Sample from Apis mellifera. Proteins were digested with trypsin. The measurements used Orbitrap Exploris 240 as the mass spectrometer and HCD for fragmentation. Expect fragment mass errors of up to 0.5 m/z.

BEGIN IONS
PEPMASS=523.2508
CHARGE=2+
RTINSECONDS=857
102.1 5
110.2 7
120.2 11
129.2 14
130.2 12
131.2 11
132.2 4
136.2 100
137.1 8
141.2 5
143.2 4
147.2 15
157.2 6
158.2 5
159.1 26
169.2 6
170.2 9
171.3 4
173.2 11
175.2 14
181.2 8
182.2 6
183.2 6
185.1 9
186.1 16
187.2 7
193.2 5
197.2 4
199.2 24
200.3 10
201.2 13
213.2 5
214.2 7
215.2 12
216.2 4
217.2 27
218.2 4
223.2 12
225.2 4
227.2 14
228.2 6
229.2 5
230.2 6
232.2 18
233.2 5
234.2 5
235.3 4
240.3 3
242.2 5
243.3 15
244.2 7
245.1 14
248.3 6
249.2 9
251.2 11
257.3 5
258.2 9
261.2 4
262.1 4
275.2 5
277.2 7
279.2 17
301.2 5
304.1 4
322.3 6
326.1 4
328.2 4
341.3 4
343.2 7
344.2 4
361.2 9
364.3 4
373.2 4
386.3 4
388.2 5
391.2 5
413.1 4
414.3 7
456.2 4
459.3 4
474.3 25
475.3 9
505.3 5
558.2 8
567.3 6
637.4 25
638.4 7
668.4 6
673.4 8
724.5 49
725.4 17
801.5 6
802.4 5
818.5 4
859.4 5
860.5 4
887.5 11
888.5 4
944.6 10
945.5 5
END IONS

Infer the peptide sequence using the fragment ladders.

A precursor at m/z 523.2508 with charge 2+ means a neutral mass of 1044.487 Da.

y ions in order from the C-terminus, measured from water plus a proton (19.018):
y1 175.2: +156.2 = R
y2 232.2: +57.0 = G
y3 361.2: +129.0 = E
y4 474.3: +113.1 = L/I
y5 637.4: +163.1 = Y
y6 724.5: +87.1 = S
y7 887.5: +163.0 = Y
y8 944.6: +57.1 = G
Subtracting the last y ion from MH+: 100.9 = T

The b ions, taken from the N-terminus, build up from a proton (1.007):
b2 159.1: +158.1 = a gap that could be A + S, or G + T
b3 322.3: +163.2 = Y

The peptide matched here is TGYSYLEGR; its mass is calculated as 1044.488 Da. The steps do not tell L from I, so the letters chosen there are not shown by the ladders.

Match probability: 0.99
Ion assignments:
136.2 Imm-Y
141.2 b2-H2O
157.2 y1-H2O
159.1 b2
175.2 y1
214.2 y2-H2O
215.2 y2-NH3
232.2 y2
304.1 b3-H2O
322.3 b3
343.2 y3-H2O
361.2 y3
391.2 b4-H2O
474.3 y4
475.3 y4 isotope
637.4 y5
638.4 y5 isotope
724.5 y6
725.4 y6 isotope
887.5 y7
888.5 y7 isotope
944.6 y8
945.5 y8 isotope